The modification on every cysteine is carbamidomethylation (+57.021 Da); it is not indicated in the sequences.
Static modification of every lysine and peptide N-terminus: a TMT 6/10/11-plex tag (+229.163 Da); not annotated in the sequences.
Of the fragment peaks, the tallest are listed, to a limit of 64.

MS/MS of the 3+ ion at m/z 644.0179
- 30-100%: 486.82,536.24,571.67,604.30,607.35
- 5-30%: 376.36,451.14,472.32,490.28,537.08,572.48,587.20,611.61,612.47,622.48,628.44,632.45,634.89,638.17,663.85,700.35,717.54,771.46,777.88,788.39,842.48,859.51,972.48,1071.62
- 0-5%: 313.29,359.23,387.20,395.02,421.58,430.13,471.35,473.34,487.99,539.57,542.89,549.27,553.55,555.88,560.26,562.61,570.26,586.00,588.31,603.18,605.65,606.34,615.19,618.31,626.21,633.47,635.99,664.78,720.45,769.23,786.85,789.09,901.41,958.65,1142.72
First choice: QNDADQAVAALNNK, probability 99%
Share of listed intensity explained: 69%
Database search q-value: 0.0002
From protein: RRM domain-containing protein (PAPYR_10497, A0ABQ8U5T6)
Organism: Paratrimastix pyriformis
Precursor neutral mass: 1929.032 Da
Order taken from the database: N2-D3, A4-Q6
Ions assigned:
- 607.35: b10++
- 571.67: b9++
- 604.30: y3
- 536.24: b8++
- 486.82: b7++
- 490.28: y2
- 587.20: b3
- 717.54: y4
- 376.36: y1
- 700.35: y4-NH3
- 777.88: b13++ or y13-H2O++
- 972.48: b7
- 788.39: y5
- 859.51: y6
- 842.48: y6-NH3
- 771.46: y5-NH3
- 1071.62: b8
- 1142.72: b9
- 588.31: b3 iso1
- 786.85: y13++
- 901.41: b6
- 958.65: y7

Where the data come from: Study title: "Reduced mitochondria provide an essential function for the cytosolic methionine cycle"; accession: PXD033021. The sample under study is from Paratrimastix pyriformis. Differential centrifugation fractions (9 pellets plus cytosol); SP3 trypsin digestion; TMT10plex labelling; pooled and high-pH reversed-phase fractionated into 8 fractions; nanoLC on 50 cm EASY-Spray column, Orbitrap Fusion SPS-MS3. Proteolytic enzyme: trypsin. Recorded with CID fragmentation (instrument: Orbitrap Fusion). Low-resolution MS/MS; allow 0.5 m/z on fragment masses.